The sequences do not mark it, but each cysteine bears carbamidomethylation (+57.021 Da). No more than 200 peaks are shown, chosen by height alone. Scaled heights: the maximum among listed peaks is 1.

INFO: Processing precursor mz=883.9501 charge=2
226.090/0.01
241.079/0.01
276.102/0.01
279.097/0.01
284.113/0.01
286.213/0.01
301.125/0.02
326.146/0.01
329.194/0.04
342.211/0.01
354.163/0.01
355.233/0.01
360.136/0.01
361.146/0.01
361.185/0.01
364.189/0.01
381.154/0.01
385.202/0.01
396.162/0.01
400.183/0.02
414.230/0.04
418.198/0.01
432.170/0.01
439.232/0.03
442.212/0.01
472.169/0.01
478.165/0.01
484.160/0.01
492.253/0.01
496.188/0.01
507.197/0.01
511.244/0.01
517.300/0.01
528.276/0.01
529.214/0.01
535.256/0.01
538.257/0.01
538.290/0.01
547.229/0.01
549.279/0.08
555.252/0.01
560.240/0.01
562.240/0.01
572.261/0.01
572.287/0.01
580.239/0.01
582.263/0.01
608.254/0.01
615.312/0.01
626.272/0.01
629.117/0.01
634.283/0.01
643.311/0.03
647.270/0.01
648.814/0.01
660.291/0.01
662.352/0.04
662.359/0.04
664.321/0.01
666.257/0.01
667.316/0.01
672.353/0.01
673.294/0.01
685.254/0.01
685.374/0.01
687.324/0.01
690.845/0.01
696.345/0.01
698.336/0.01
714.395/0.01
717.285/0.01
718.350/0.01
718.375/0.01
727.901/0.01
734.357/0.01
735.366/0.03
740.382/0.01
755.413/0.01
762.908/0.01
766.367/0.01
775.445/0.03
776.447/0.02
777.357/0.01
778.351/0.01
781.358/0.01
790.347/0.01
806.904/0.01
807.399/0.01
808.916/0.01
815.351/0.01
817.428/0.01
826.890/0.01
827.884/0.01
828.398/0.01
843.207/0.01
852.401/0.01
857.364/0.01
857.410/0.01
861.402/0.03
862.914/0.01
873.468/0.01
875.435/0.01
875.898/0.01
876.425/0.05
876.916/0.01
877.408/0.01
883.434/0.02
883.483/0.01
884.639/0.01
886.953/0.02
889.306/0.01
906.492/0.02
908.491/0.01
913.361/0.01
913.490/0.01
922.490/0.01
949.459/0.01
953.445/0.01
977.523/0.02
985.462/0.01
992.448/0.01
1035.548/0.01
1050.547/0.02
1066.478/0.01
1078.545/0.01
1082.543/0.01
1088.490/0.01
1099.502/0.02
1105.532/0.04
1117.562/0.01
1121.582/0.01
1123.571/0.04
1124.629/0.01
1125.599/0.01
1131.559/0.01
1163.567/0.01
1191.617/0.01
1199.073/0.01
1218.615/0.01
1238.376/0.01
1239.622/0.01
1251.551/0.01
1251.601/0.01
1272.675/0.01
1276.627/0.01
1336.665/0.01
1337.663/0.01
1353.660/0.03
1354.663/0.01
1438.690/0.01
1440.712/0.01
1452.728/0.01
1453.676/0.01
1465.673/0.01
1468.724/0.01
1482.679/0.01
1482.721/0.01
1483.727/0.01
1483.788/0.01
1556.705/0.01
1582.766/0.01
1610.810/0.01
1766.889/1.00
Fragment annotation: 329.194: y3 +PGR | 492.253: y4 +Y | 549.279: y5 +G | 662.359: y6 +L | 775.445: y7 +I | 906.492: y8 +M | 977.523: y9 +A | 1239.622: y11 +DF | 1353.660: y12 +N | 1482.721: y13 +E | 1610.810: y14 +K | 414.230: b4 | 528.276: b5 +N | 643.311: b6 +D | 861.402: b8 +FA | 992.448: b9 +M | 1105.532: b10 +I | 1218.615: b11 +L | 1438.690: b13 +GY | 1465.673: y13-17 | 511.244: b5-17 | 626.272: b6-17 | 1088.490: b10-17 | 615.312: a6 | 875.435: precursor-17^2+ | 1766.889: precursor | 776.447: y7 iso1 | 1354.663: y12 iso1 | 1483.727: y13 iso1
Rank 1: GVKENDFAMILGYPGR 99%
Elemental formula: C79H123N21O23S
Precursor error: +2.0 ppm
Explained intensity: 57%
Bonds covered: 12 of 15
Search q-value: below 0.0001
Neutral mass: 1765.886 Da

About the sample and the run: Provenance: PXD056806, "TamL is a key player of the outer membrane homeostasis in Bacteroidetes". The sample comes from Flavobacterium johnsoniae. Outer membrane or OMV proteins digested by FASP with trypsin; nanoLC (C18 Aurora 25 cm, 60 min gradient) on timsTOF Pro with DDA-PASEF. Sample conditions: medium: CYE medium. The digesting enzyme was trypsin. The instrument in this experiment was timsTOF Pro.